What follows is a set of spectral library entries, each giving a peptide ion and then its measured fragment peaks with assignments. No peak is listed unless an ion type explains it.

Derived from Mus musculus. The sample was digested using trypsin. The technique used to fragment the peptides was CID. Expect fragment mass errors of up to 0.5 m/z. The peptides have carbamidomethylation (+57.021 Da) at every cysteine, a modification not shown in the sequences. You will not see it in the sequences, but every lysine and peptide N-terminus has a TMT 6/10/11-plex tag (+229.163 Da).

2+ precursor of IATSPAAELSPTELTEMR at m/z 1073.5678
343.27 33 b1
414.36 36 b2
515.40 58 b3
516.36 21 b3 iso1
584.52 22 b4-H2O
602.43 59 b4
603.47 28 b4 iso1
649.39 32 y5
770.58 28 b6
771.52 13 b6 iso1
841.52 32 b7
970.70 66 b8
976.57 51 y8
1063.55 30 y9
1064.95 93 precursor-H2O 2+
1083.75 12 b9
1170.79 52 b10
1176.68 42 y10
1177.70 34 y10 iso1
1288.68 23 y11-NH3
1305.78 40 y11
1306.75 34 y11 iso1
1544.95 100 y14
1614.93 19 y15-NH3
1631.88 30 y15
1715.88 12 y16-NH3
1733.07 20 y16
1786.91 16 y17-NH3
1803.98 26 y17
Match confidence: 0.99